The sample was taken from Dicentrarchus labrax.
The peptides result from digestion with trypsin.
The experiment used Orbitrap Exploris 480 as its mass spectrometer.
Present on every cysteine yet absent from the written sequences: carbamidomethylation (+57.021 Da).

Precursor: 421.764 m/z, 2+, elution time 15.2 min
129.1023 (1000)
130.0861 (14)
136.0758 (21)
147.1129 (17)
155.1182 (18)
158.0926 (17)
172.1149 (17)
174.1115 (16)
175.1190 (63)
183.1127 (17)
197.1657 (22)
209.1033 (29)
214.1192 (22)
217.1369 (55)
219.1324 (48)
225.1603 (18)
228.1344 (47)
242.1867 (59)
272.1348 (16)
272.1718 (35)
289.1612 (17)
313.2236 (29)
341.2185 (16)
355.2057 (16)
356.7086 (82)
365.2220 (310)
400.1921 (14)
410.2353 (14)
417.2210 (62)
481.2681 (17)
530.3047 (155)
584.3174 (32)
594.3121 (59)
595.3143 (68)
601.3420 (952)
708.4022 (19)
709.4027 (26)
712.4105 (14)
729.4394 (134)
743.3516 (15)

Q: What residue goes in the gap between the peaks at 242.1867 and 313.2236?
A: Delta = 71.0369; match: alanine (A) (residue mass 71.0371).

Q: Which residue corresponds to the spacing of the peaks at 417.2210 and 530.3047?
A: The gap amounts to 113.0837; the matching residue is leucine or isoleucine (L/I) at residue mass 113.0841.

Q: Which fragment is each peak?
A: y_1-NH3 158.0926, y_1 175.1190, b_2-NH3 225.1603, b_2 242.1867, y_2-NH3 272.1348, y_2 289.1612, b_3 313.2236, y_6-NH3²⁺ 356.7086, y_6²⁺ 365.2220, y_3-NH3 400.1921, y_3 417.2210, y_4 530.3047, y_5-NH3 584.3174, y_5 601.3420, y_6-NH3 712.4105, y_6 729.4394

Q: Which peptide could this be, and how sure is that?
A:
1. IKALQNR - 99%

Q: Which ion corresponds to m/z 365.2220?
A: m/z 365.2220 is labelled y_6²⁺, which refers to the last 6 residues (KALQNR), charge 2+.

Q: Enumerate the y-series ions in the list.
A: y1, y2, y3, y4, y5 and y6.

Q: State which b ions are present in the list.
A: b2 and b3.

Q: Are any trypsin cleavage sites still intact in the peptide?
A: The count is 1, after K2.